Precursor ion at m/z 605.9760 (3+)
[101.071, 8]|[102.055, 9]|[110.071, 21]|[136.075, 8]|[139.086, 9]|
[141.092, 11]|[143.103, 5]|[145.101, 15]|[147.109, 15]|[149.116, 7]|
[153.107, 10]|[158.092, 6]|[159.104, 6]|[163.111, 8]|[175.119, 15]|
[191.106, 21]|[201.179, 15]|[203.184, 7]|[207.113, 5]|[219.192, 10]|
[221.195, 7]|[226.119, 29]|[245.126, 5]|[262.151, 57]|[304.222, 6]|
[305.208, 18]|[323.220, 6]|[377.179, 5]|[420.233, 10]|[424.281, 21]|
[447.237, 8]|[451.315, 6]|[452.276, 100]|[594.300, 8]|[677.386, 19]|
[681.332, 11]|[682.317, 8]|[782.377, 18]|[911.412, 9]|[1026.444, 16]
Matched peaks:
175.119: y1 +R
262.151: y2 +S
447.237: y4 +AN
594.300: y5 +F
681.332: y6 +S
782.377: y7 +T
911.412: y8 +E
1026.444: y9 +N(deam)
452.276: b1 +(itraq8)-F
677.386: b3 +PQ
158.092: y1-NH3
245.126: y2-NH3
424.281: a1
226.119: int(PQ)
101.071: imm(Q)
102.055: imm(E)
Peptide call: (itraq8)-FPQLN(deam)ETSFANSR - tentative, 40%; alternatively another sequence or form - tentative, 60%
Neutral mass: 1814.906 Da

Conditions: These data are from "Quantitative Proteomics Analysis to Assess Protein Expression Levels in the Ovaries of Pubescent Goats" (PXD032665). The sample analysed here came from Capra hircus. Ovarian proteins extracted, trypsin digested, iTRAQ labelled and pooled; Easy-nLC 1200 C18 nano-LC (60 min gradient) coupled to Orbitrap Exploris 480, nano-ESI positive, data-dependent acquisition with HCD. Experimental condition: strain: Anhui white goat; material: ovary; itraq mix: prepubertal and pubertal ovaries. Digestion was done with trypsin.